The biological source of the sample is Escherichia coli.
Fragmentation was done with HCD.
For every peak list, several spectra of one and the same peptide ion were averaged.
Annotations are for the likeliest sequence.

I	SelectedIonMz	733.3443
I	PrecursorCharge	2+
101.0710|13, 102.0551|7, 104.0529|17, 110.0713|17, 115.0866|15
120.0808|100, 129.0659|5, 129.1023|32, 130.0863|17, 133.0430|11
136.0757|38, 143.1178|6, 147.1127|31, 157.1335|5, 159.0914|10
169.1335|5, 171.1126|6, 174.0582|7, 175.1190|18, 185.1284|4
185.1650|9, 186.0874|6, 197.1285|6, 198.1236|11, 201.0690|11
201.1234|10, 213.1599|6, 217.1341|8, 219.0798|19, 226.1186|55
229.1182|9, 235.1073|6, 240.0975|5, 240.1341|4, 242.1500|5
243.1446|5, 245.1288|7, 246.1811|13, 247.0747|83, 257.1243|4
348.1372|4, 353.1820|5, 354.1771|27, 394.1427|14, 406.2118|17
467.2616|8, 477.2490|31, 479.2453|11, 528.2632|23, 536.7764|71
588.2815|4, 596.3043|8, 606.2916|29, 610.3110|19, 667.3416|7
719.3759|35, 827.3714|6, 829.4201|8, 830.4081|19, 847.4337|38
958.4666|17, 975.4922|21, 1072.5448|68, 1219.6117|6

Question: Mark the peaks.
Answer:
- 101.0710: Imm-Q
- 102.0551: Imm-E
- 104.0529: Imm-M
- 120.0808: Imm-F
- 129.1023: y1-H2O+
- 130.0863: y1-NH3+
- 133.0430: Imm-C(cam)
- 147.1127: y1+
- 198.1236: internal PQ-CO
- 217.1341: internal FP-CO
- 219.0798: a2+
- 226.1186: internal PQ
- 242.1500: internal QL
- 245.1288: internal FP
- 246.1811: y2+
- 247.0747: b2+
- 257.1243: internal QQ
- 354.1771: internal PQQ
- 394.1427: b3+
- 406.2118: y3+
- 467.2616: internal PQQL
- 477.2490: y4+
- 479.2453: y8-H2O++
- 528.2632: y9-NH3++
- 536.7764: y9++
- 588.2815: y5-H2O+
- 596.3043: internal PQQLE
- 606.2916: y5+
- 610.3110: y10++
- 667.3416: internal PQQLEA
- 719.3759: y6+
- 829.4201: y7-H2O+
- 830.4081: y7-NH3+
- 847.4337: y7+
- 958.4666: y8-NH3+
- 975.4922: y8+
- 1072.5448: y9+
- 1219.6117: y10+

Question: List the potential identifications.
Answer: MDFPQQLEAC[+57.0215]VK (confident)

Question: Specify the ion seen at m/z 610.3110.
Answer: The ion observed at m/z 610.3110 is y10++. It represents the last 10 residues (FPQQLEACVK), charge 2+.

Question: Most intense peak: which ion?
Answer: You are looking at Imm-F at m/z 120.0808, which corresponds to the immonium ion of phenylalanine.

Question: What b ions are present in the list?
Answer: b2 and b3.